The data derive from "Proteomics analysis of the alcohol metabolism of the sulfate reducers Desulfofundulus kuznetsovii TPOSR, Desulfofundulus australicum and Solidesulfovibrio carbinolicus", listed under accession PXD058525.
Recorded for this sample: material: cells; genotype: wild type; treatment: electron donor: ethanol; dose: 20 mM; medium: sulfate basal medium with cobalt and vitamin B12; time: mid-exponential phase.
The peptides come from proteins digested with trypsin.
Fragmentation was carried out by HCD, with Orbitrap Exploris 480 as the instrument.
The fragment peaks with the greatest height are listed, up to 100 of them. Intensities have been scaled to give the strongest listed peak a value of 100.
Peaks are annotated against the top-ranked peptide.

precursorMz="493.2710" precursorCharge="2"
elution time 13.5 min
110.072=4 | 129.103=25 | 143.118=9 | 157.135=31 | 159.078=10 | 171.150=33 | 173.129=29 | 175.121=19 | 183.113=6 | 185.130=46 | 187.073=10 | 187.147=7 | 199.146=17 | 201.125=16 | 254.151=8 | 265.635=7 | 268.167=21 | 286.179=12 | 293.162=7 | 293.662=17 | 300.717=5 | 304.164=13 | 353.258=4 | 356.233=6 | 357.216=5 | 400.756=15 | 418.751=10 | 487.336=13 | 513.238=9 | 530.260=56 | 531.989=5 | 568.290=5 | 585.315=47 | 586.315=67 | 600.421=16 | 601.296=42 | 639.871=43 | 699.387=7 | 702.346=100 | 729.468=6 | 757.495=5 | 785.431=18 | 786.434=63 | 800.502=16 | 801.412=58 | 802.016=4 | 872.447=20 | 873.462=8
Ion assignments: 175.121 (y1) | 304.164 (y2) | 530.260 (y4) | 265.635 (y4++) | 601.296 (y5) | 702.346 (y6) | 801.412 (y7) | 872.447 (y8) | 185.130 (b2) | 513.238 (y4-NH3) | 157.135 (a2) | 173.129 (int(VT-CO)) | 183.113 (int(VT-H2O)) | 201.125 (int(VT))
Candidate sequences:
* LAVTAPEER | 99%
Modified residues: none | Intensity explained: 45% | Cleavages seen: 7 of 8 | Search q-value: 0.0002 | Precursor neutral mass: 984.527 Da | Stretches of unproven order: P6-E7